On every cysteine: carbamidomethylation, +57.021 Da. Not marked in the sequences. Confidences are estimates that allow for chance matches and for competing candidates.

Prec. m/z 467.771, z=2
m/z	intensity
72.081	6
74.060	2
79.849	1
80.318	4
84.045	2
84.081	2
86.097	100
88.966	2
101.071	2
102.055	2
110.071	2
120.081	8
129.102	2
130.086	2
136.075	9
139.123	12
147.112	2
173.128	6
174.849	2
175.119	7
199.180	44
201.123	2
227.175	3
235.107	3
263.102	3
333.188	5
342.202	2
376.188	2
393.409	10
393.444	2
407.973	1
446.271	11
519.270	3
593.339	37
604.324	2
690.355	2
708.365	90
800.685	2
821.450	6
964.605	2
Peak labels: 175.119: y1 +R | 333.188: y3 +SA | 446.271: y4 +L | 593.339: y5 +F | 708.365: y6 +D | 821.450: y7 +I | 227.175: b2 +LI | 342.202: b3 +D | 690.355: y6-H2O | 199.180: a2 | 173.128: internal LS-CO | 201.123: internal LS | 235.107: internal DF-CO | 263.102: internal DF | 376.188: internal IDF | 86.097: imm. L/I | 120.081: imm. F
Putative peptide: LIDFLSAR - 0.99
Modifications: none
Formula: C43H71N11O12
Monoisotopic mass: 933.5284 Da
Matched intensity: 81%
Source protein: Laminin subunit alpha-1 (A0A5K4FDV5)
Protein positions: 268-275
Taxon: Schistosoma mansoni
Observed mass: 933.527 Da

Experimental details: The sample is from Schistosoma mansoni. Sample details: material: esophageal fragment of adult worm; time: adult, 45 days after mouse infection. Protein cleavage by trypsin. Which instrument? Q Exactive HF.